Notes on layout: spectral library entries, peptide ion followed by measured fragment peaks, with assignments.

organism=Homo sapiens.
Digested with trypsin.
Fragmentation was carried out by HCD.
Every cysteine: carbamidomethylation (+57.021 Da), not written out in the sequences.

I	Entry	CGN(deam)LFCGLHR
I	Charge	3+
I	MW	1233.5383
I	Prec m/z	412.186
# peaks
146.027 <8>
155.117 <3>
158.092 <5> (y1-NH3)
165.102 <12>
169.097 <6>
172.071 <14>
173.038 <10>
174.022 <5>
175.119 <40> (y1)
183.055 <12>
183.112 <10>
191.048 <18>
200.139 <14>
201.032 <12>
202.016 <6>
218.059 <5> (b2)
219.043 <17>
221.128 <14>
228.133 <4>
233.165 <13>
240.133 <9>
241.645 <8> (y4++)
249.159 <6>
257.160 <5>
270.053 <5>
285.155 <7>
299.687 <4>
308.105 <5> (int FC)
312.177 <37> (y2)
312.653 <4>
313.147 <22> (y5-NH3++)
315.074 <14> (b3-H2O)
321.660 <49> (y5++)
328.156 <8>
330.180 <7>
333.086 <22> (b3)
375.244 <8>
383.137 <10>
384.122 <7>
387.202 <8>
395.195 <35> (y6++)
409.230 <6>
418.175 <7> (a4)
425.260 <15> (y3)
446.169 <5> (b4)
451.736 <7> (y7++)
458.307 <4>
459.310 <5>
460.249 <5>
482.283 <93> (y4)
500.243 <9>
506.270 <7>
528.756 <7>
530.206 <5>
545.338 <13>
548.214 <5>
573.335 <12>
625.290 <6> (y5-NH3)
642.312 <100> (y5)
652.297 <6>
676.374 <5>
767.393 <8>
789.381 <39> (y6)
799.365 <9>
Match probability: 0.99

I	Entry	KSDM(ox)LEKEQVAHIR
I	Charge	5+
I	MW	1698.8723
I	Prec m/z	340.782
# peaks
129.102 <50>
175.119 <34> (y1)
193.605 <10>
213.134 <30> (y3++)
215.139 <12>
232.628 <15>
240.097 <8>
240.134 <18>
241.633 <35>
248.653 <27> (y4++)
258.108 <8>
284.676 <7>
285.278 <100>
288.202 <83> (y2)
291.155 <7>
296.123 <8>
298.187 <17> (y5++)
306.155 <7>
309.180 <11>
314.134 <29> (b3-NH3)
317.571 <13>
317.769 <8>
320.974 <37>
321.174 <44>
321.375 <21>
321.575 <11>
321.850 <9>
324.576 <84>
324.777 <81>
324.977 <42>
325.178 <15>
326.671 <22>
326.921 <14>
327.188 <8>
331.161 <61> (b3)
333.670 <9>
353.210 <9>
353.702 <25> (y6-NH3++)
358.861 <11>
364.536 <92>
370.540 <13> (y9+++)
373.199 <31>
373.449 <28>
377.701 <38>
377.952 <35>
386.202 <8> (int KEQ)
396.186 <7>
408.234 <24> (y10+++)
409.218 <12>
411.562 <13>
414.198 <36> (b4-CH4SO)
417.732 <18> (y7-H2O++)
425.261 <62> (y3)
426.738 <9> (y7++)
454.272 <9>
478.196 <17> (b4)
490.785 <25> (y8++)
496.298 <73> (y4)
546.301 <9> (y9-H2O++)
555.306 <13> (y9++)
595.367 <19> (y5)
638.311 <10> (b11++)
723.424 <13> (y6)
852.467 <10> (y7)
Match probability: 0.99